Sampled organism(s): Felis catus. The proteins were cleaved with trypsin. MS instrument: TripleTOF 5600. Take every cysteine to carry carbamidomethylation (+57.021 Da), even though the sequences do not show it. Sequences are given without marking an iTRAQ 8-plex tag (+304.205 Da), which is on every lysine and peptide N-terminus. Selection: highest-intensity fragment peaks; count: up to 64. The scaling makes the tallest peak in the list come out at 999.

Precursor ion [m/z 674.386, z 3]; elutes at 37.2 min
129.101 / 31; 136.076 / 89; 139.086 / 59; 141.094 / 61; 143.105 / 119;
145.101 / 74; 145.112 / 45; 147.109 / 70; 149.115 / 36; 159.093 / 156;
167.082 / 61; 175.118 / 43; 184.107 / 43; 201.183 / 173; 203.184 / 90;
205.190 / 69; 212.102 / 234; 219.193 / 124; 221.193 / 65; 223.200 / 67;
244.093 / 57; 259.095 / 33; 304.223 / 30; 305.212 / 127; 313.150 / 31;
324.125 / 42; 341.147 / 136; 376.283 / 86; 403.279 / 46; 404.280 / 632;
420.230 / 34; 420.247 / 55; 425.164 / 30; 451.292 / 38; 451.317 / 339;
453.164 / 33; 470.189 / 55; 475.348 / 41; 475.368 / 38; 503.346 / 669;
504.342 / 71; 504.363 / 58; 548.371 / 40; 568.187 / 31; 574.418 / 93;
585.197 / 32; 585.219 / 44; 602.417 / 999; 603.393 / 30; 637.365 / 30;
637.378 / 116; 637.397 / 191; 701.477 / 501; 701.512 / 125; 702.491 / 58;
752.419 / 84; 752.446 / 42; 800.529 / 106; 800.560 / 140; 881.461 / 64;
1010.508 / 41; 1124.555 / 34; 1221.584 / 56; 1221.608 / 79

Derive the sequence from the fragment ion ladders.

Converting the precursor at m/z 674.386 (3+) to neutral mass gives 2020.136 Da.

y series, C-terminal end first, starting from the mass of water plus a proton (19.018):
y1 451.317: +432.299 = K(+304.21)
y2 637.397: +186.080 = W
y3 752.419: +115.022 = D
y4 881.461: +129.042 = E
y5 1010.508: +129.047 = E
y6 1124.555: +114.047 = N
y7 1221.608: +97.053 = P
Gap between the last y ion and the whole peptide (MH+): 799.54 = residues not identified by this step

b series, read from the N-terminus, starting from a proton (1.007):
b1 404.280: +403.273 = V with the terminal +304.21
b2 503.346: +99.066 = V
b3 602.417: +99.071 = V
b4 701.477: +99.060 = V
b5 800.560: +99.083 = V

The peptide comes out as VVVVVPNEEDWK, calculated mass 2020.145 Da.

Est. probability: 99%
Assigned peaks:
- W immonium, 159.093
- int(PN-CO), 184.107
- int(PN), 212.102
- int(NE), 244.093
- whole tag, 305.212
- int(PNE), 341.147
- a(1), 376.283
- b(1), 404.280
- y(1), 451.317
- int(PNEE), 470.189
- a(2), 475.348
- b(2), 503.346
- a(3), 574.418
- b(3), 602.417
- y(2), 637.397
- b(4), 701.477
- y(3), 752.419
- b(5), 800.560
- y(4), 881.461
- y(5), 1010.508
- y(6), 1124.555
- y(7), 1221.608